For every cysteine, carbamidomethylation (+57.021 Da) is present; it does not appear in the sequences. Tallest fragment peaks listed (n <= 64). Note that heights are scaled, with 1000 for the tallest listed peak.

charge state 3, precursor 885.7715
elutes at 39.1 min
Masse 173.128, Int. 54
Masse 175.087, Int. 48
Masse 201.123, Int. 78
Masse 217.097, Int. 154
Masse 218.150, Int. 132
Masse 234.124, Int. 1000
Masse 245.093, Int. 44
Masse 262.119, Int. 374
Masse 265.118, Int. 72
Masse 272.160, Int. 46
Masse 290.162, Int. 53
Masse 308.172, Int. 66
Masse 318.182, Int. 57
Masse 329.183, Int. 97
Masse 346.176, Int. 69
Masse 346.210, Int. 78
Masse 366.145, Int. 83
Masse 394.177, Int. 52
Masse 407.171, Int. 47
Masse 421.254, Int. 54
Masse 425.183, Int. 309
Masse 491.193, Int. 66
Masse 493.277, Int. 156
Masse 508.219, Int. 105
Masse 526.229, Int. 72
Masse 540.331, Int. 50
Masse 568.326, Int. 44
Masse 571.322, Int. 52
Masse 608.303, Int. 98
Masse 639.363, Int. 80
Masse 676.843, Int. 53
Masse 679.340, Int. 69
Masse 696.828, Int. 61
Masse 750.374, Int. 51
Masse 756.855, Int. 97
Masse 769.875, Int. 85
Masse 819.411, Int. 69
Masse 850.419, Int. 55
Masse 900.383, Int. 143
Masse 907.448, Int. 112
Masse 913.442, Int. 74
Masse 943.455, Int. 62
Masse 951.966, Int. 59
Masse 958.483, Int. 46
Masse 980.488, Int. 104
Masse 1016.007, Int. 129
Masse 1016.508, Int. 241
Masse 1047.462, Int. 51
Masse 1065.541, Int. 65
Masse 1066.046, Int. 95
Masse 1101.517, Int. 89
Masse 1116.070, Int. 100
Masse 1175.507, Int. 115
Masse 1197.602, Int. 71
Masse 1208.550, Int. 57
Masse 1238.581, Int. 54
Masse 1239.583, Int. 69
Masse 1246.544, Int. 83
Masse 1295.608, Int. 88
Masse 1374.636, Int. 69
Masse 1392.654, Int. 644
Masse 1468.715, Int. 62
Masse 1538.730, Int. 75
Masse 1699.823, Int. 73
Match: NFYTVAFLGLHPGHSTYAADFQAK
Reliability: 99%
PTMs: none | Chemical formula: C125H175N31O34 | Theoretical neutral mass: 2654.2918 Da | Mass error: +0.3 ppm | Matched intensity: 73% | Protein: T9SS type A sorting domain-containing protein (Fjoh_3777, A5FDD4) | Residues whose order the peaks leave open: N1-F2, F7-L8, G9-H11, S15-T16, A23-K24
Fragment matches:
218.150: y2
346.210: y3
493.277: y4
608.303: y5
679.340: y6
750.374: y7
913.442: y8
1101.517: y10
1238.581: y11
1295.608: y12
1392.654: y13
696.828: y13++
1699.823: y16
850.419: y16++
980.488: y18++
1016.007: y19++
1065.541: y20++
1116.070: y21++
1197.602: y22++
262.119: b2
425.183: b3
526.229: b4
201.123: y2-NH3
329.183: y3-NH3
1374.636: y13-H2O
756.855: y14-NH3++
245.093: b2-NH3
407.171: b3-H2O
508.219: b4-H2O
234.124: a2
265.118: internal YT
272.160: internal TVA
308.172: internal GLH
318.182: internal VAF
421.254: internal LGLH
1016.508: y19++ M+1
1066.046: y20++ M+1
1239.583: y11 M+1

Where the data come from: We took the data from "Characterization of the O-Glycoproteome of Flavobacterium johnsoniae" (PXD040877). The sample was obtained from Flavobacterium johnsoniae UW101. The sample: strain: UW101; extract: SDS-PAGE gel bands, trypsin digest. enzyme=trypsin. Instrument | Orbitrap Fusion Lumos.